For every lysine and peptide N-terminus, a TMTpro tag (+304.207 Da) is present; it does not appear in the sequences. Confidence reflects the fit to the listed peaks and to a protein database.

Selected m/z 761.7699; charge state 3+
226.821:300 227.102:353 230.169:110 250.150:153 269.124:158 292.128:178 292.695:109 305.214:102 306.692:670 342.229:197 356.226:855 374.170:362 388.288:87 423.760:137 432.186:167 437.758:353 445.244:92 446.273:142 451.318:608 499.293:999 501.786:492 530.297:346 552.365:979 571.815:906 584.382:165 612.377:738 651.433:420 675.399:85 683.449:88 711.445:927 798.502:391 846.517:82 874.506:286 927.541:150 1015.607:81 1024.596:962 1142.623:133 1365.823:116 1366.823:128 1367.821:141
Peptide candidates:
1. GHIVYQGTVPEFVTK [very strong]
PTMs: only the fixed ones
Elemental formula: C94[13C]14H169N21[15N]4O28
Share of listed intensity explained: 85%
Bonds covered: 12 of 14
Protein: ABC-type daunorubicin resistance ATP-binding protein (drrA, Q6MHF8)
Measured neutral mass: 2282.288 Da
Peak assignments: 451.32 -> y1 +K, 552.37 -> y2 +T, 651.43 -> y3 +V, 798.50 -> y4 +F, 927.54 -> y5 +E, 1024.60 -> y6 +P, 499.29 -> b2 +GH, 250.15 -> b2^2, 612.38 -> b3 +I, 306.69 -> b3^2, 711.45 -> b4 +V, 356.23 -> b4^2, 874.51 -> b5 +Y, 437.76 -> b5^2, 501.79 -> b6^2 +Q, 530.30 -> b7^2 +G, 1142.62 -> b8-18, 571.82 -> b8-18^2, 584.38 -> a3, 683.45 -> a4, 846.52 -> a5, 227.10 -> PE internal, 292.13 -> YQ internal, 374.17 -> PEF internal, 305.21 -> tag ion

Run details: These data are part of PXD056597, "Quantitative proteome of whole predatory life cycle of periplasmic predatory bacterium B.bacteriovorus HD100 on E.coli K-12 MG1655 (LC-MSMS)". Taxonomy: Bdellovibrio bacteriovorus HD100. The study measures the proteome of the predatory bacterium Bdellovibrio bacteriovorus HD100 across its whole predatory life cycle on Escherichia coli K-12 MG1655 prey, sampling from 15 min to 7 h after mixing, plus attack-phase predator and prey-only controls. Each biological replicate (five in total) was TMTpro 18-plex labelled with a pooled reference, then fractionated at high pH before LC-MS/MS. Sample conditions: strain: HD100 and K-12 MG1655; material: cell pellet; genotype: wild type; medium: Ca/HEPES buffer. Cleavage enzyme: trypsin. The peptides were measured on Orbitrap Fusion Lumos.